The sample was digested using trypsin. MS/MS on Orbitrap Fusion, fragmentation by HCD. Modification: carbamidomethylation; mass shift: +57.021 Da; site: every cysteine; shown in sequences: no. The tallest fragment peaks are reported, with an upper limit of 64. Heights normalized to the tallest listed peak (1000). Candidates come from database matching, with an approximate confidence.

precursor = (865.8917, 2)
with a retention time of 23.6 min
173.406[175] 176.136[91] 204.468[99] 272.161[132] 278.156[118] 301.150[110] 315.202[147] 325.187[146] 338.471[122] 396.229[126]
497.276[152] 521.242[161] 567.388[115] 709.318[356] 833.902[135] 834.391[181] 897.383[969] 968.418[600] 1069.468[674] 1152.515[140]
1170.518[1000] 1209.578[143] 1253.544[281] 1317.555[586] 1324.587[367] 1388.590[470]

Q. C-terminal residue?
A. The residue is lysine (K).

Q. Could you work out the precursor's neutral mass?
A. 1729.769 Da, calculated as (m/z − 1.00728) × 2.

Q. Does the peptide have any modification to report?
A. Yes. To report: oxidation on M6.

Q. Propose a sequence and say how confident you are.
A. {"LGTAAM(ox)TTAGMSTDQMK": 0.99}

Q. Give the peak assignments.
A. 272.161 is b3 | 278.156 is y2 | 301.150 is GTAA internal | 325.187 is b4-H2O | 396.229 is b5-H2O | 497.276 is b6-CH4SO | 521.242 is y4 | 709.318 is y6 | 897.383 is y8 | 968.418 is y9 | 1069.468 is y10 | 1152.515 is y11-H2O | 1170.518 is y11 | 1317.555 is y12 | 1324.587 is y13-CH4SO | 1388.590 is y13

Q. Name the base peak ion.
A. The ion y11 accounts for m/z 1170.518: the last 11 residues (TTAGMSTDQMK), charge 1+.

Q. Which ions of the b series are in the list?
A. b3.

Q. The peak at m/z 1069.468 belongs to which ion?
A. The ion y10 gives the peak at m/z 1069.468; it corresponds to the last 10 residues (TAGMSTDQMK), charge 1+.

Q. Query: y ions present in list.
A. y2, y4, y6, y8, y9, y10, y11, y12 and y13.